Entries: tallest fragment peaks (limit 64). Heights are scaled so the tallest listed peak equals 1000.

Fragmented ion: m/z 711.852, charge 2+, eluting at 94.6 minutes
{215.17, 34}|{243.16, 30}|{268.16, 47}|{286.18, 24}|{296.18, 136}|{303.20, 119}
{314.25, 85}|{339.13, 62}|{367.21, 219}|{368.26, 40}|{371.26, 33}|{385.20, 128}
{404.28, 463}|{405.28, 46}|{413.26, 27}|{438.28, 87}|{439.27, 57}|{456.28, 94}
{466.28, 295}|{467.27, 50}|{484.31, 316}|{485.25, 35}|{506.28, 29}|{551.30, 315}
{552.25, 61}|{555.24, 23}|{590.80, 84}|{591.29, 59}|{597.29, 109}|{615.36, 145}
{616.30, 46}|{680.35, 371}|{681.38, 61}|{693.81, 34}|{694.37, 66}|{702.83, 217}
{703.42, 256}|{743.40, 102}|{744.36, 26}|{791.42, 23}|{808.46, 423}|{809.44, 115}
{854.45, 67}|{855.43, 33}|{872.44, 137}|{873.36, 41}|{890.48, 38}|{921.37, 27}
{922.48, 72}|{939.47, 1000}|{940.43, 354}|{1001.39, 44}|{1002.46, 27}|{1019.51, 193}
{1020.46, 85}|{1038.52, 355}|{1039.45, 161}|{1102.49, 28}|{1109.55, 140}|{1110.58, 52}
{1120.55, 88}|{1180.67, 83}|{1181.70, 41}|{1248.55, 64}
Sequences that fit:
#1 ELAAVMQEFTQR, confident, 99%
PTMs: none
Monoisotopic mass: 1421.6973 Da
Bond coverage: 10 of 11
Protein match: Proteasome subunit alpha type (AB1Y20_021481, A0AB34JLN7)
Precursor neutral mass: 1421.689 Da
Fragment assignments:
{215.17, 34} a2|{243.16, 30} b2|{268.16, 47} none|{286.18, 24} none|{296.18, 136} b3-H2O|{303.20, 119} y2
{314.25, 85} b3|{339.13, 62} none|{367.21, 219} b4-H2O|{368.26, 40} b4-H2O isotope|{371.26, 33} none|{385.20, 128} b4
{404.28, 463} y3|{405.28, 46} y3 isotope|{413.26, 27} none|{438.28, 87} none|{439.27, 57} none|{456.28, 94} a5
{466.28, 295} b5-H2O|{467.27, 50} none|{484.31, 316} b5|{485.25, 35} b5 isotope|{506.28, 29} none|{551.30, 315} y4
{552.25, 61} y4 isotope|{555.24, 23} y9++|{590.80, 84} y10++|{591.29, 59} none|{597.29, 109} b6-H2O|{615.36, 145} b6
{616.30, 46} b6 isotope|{680.35, 371} y5|{681.38, 61} y5 isotope|{693.81, 34} none|{694.37, 66} none|{702.83, 217} precursor-H2O++
{703.42, 256} none|{743.40, 102} b7|{744.36, 26} b7 isotope|{791.42, 23} y6-NH3|{808.46, 423} y6|{809.44, 115} y6 isotope
{854.45, 67} b8-H2O|{855.43, 33} none|{872.44, 137} b8|{873.36, 41} b8 isotope|{890.48, 38} none|{921.37, 27} y7-H2O
{922.48, 72} y7-NH3|{939.47, 1000} y7|{940.43, 354} y7 isotope|{1001.39, 44} none|{1002.46, 27} none|{1019.51, 193} b9
{1020.46, 85} b9 isotope|{1038.52, 355} y8|{1039.45, 161} y8 isotope|{1102.49, 28} b10-H2O|{1109.55, 140} y9|{1110.58, 52} y9 isotope
{1120.55, 88} b10|{1180.67, 83} y10|{1181.70, 41} y10 isotope|{1248.55, 64} b11

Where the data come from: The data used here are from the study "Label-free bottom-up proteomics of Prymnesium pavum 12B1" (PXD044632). The biological source of the sample is Prymnesium parvum. Conditions of this sample: strain: 12B1; material: lyophilized cell pellet; extract: tryptic peptides (urea/SDS lysate). Cleavage enzyme: trypsin. Acquisition details: instrument Orbitrap Fusion, fragmentation CID. Fragment tolerance: 0.5 m/z.